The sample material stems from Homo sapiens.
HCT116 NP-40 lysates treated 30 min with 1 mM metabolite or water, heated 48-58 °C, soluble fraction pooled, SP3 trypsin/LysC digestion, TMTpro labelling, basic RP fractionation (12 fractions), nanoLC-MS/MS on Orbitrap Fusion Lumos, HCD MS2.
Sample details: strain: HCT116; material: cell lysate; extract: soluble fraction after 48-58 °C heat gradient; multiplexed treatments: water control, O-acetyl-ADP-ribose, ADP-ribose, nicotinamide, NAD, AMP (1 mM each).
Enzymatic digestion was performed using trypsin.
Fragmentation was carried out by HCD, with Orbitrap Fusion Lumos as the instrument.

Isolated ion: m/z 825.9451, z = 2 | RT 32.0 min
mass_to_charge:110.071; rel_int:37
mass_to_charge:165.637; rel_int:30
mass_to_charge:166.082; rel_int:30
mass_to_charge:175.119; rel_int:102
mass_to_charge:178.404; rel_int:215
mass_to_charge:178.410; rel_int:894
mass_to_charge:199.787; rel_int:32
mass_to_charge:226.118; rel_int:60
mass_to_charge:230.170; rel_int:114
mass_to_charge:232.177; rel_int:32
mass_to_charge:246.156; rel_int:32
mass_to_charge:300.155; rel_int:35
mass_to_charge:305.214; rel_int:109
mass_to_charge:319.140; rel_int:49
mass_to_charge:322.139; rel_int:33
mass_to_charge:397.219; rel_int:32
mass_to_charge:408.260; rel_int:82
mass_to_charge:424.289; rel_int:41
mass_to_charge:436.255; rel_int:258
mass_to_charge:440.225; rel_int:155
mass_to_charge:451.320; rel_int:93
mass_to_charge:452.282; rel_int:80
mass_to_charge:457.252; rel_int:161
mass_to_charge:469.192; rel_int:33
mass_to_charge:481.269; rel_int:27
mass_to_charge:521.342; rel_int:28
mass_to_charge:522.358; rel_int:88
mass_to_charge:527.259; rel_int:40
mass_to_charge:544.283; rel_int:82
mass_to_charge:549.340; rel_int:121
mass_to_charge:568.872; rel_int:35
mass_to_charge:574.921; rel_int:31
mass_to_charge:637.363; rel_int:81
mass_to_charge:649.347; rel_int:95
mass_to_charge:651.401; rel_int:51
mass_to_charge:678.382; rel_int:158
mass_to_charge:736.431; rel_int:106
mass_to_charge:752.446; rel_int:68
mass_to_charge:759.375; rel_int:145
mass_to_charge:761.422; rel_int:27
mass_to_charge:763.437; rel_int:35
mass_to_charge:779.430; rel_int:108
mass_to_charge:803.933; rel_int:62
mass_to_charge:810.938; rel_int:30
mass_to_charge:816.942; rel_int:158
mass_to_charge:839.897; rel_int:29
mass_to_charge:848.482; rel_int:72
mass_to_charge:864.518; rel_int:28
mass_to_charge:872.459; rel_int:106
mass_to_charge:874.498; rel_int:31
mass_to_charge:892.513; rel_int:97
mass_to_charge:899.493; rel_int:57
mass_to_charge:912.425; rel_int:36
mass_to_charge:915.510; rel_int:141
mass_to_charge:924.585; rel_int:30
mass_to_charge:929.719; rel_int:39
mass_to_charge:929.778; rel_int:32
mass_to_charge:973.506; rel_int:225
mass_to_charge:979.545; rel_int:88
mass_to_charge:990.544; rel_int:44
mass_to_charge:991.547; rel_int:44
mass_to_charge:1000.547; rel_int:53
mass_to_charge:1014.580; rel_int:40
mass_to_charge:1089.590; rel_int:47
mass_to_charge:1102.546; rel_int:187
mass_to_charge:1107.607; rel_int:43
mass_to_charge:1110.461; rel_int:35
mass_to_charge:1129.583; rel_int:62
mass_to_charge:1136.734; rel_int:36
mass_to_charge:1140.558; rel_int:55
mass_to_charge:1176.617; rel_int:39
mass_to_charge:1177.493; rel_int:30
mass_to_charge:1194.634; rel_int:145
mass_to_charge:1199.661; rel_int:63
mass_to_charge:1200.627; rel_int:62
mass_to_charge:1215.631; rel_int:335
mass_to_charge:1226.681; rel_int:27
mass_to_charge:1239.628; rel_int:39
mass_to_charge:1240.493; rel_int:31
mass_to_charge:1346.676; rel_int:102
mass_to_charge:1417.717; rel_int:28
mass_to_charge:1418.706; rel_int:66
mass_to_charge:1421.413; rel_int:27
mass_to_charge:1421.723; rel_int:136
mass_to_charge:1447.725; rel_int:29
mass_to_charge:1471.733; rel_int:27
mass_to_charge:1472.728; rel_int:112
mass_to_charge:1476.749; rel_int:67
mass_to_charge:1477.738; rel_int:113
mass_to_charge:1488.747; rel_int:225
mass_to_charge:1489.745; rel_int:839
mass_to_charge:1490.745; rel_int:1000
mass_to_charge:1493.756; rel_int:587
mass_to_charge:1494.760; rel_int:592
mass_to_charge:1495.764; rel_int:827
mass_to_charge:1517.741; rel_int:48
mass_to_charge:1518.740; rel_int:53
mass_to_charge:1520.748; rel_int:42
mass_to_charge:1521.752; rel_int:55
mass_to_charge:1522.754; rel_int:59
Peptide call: [TMTpro]-MLETLSQSPQGR 99%
Chemical formula: C63[13C]7H120N18[15N]2O23S | Precursor mass error: +1.5 ppm | Bond coverage: 9 of 11 | Protein: Poly(rC)-binding protein 1 (PCBP1, Q15365) | Peptide ends: one end was not made by the enzyme | Order not fixed by the main ion series: P9-G11
Annotated peaks: 1215.631 -> y11; 436.255 -> b1; 973.506 -> y9; 1102.546 -> y10; 457.252 -> y4; 678.382 -> b3; 816.942 -> p-H2O++; 440.225 -> y4-NH3; 759.375 -> y7; 1194.634 -> b8; 549.340 -> b2; 305.214 -> whole tag; 779.430 -> b4; 872.459 -> y8; 175.119 -> y1; 892.513 -> b5; 979.545 -> b6; 544.283 -> y5; 408.260 -> a1; 1089.590 -> b7-H2O; 1107.607 -> b7; 527.259 -> y5-NH3; 1176.617 -> b8-H2O; 874.498 -> b5-H2O; 864.518 -> a5; 521.342 -> a2; 761.422 -> b4-H2O